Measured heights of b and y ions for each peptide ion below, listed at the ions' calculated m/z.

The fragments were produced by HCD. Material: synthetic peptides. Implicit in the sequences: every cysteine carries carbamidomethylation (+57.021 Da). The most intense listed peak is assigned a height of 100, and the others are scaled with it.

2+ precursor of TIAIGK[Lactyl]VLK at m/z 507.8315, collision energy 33
147.113 [5] = y1
215.139 [32] = b2
260.197 [6] = y2
286.176 [12] = b3
359.265 [7] = y3
365.247 [1] = y6++
559.381 [3] = y4
616.403 [29] = y5
729.487 [20] = y6
800.524 [100] = y7
913.608 [2] = y8

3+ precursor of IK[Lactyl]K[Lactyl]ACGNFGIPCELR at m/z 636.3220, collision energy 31
175.119 [53] = y1
288.203 [13] = y2
314.207 [16] = b2
417.246 [6] = y3
496.255 [1] = y8++
514.324 [14] = b3
560.776 [19] = b9++
577.276 [1] = y4
581.787 [5] = y10++
665.845 [100] = b11++
674.329 [1] = y5
745.860 [2] = b12++
802.413 [2] = b6
810.381 [1] = b13++
844.435 [2] = y7
897.437 [3] = y14++
1619.756 [3] = b13

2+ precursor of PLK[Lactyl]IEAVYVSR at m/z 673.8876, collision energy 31
175.119 [100] = y1
211.144 [20] = b2
262.151 [8] = y2
327.197 [3] = b5++
361.219 [1] = y3
411.260 [65] = b3
524.283 [18] = y4
524.344 [5] = b4
568.819 [1] = y9++
623.351 [11] = y5
653.387 [2] = b5
694.388 [24] = y6
823.431 [80] = y7
823.492 [1] = b7
936.515 [75] = y8
986.556 [2] = b8
1136.631 [56] = y9
1249.715 [12] = y10